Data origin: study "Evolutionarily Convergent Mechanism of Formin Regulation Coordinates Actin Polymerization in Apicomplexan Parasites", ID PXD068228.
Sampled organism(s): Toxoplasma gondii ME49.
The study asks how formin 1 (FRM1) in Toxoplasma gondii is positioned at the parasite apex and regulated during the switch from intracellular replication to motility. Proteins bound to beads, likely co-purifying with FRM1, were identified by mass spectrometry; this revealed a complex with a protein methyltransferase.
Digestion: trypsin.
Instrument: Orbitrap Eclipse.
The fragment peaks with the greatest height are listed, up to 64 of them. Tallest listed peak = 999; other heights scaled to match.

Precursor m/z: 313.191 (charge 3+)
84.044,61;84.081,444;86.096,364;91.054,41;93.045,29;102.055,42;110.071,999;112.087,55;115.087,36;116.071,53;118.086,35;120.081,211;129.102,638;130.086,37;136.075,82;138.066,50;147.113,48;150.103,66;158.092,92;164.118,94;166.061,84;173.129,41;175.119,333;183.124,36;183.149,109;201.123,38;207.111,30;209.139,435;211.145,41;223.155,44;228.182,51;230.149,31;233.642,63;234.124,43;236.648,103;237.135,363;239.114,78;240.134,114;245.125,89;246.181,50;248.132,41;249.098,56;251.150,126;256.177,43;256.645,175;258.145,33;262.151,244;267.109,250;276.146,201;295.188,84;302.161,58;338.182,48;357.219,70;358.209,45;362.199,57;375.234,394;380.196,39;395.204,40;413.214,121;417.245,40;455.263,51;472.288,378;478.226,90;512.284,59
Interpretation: HVTKPLSR 99%
PTMs: none | Formula: C41H72N14O11 | Calculated mass: 936.5505 Da | Intensity explained: 57% | Source protein: Uncharacterized protein (TGME49_271935, S8F1P9) | Protein positions: 4-11 | Order not fixed by the main ion series: H1-V2
Peak assignments:
mz,ion
110.07,imm. H
84.08,imm. K-NH3
209.14,a2
375.23,y3
472.29,y4
86.10,imm. L/I
237.14,b2
175.12,y1
262.15,y2
183.15,int. PL-CO
236.65,y4++
158.09,y1-NH3
245.13,y2-NH3
233.64,b4++
112.09,imm. R-NH3
455.26,y4-NH3
338.18,b3
358.21,y3-NH3
173.13,int. VT-CO
211.15,int. PL
201.12,int. VT
230.15,int. TK